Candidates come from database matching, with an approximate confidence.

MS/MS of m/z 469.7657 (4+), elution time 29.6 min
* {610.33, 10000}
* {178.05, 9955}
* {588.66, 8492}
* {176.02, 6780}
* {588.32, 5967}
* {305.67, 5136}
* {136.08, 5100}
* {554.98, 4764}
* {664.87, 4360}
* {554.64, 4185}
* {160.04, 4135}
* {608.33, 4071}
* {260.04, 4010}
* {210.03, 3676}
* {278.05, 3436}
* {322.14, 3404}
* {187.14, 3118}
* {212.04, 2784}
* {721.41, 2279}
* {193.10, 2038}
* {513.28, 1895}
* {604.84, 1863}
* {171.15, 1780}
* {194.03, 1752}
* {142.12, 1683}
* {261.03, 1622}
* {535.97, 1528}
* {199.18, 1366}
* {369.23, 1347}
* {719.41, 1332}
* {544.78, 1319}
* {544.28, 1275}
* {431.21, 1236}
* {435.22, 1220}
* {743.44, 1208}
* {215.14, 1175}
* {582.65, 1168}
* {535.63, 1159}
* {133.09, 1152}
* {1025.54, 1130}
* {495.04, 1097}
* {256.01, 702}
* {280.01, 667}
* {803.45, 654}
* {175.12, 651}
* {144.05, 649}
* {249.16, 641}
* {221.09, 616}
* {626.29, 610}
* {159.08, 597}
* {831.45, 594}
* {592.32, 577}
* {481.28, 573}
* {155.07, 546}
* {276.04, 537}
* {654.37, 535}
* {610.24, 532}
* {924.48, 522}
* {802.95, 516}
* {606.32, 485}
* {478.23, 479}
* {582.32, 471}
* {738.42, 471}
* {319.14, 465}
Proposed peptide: ITGYIIKYE(cam)KPGSPPR
Probability: 0.65
Alternatives: ITGYIIKYEK(cam)PGSPPR (confidence 0.20); anything else (confidence 0.15)
Localization is not certain.
Protein: Fibronectin (FN1, P02751)
Taxon: Homo sapiens
Peak identities, assuming the first: 175.12: y(1), 369.23: y(3), 513.28: y(5), 610.33: y(6), 305.67: y(6)++, 738.42: y(7), 924.48: y(8), 544.28: y(9)++, 608.33: y(10)++, 664.87: y(11)++, 721.41: y(12)++, 481.28: y(12)+++, 831.45: y(14)++, 554.64: y(14)+++, 588.32: y(15)+++, 215.14: b(2), 435.22: b(4), 535.63: b(14)+++, 592.32: y(6)-H2O, 187.14: a(2), 159.08: TG internal, 193.10: GY-CO internal, 221.09: GY internal, 322.14: TGY internal, 478.23: KYE(cam) internal, 136.08: imm Y, 535.97: b(14)+++ 13C, 544.78: y(9)++ 13C, 554.98: y(14)+++ 13C, 588.66: y(15)+++ 13C

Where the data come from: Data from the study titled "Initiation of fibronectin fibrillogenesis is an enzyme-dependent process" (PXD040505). The material is from Homo sapiens. The protease used was trypsin. Ion dissociation was performed by HCD.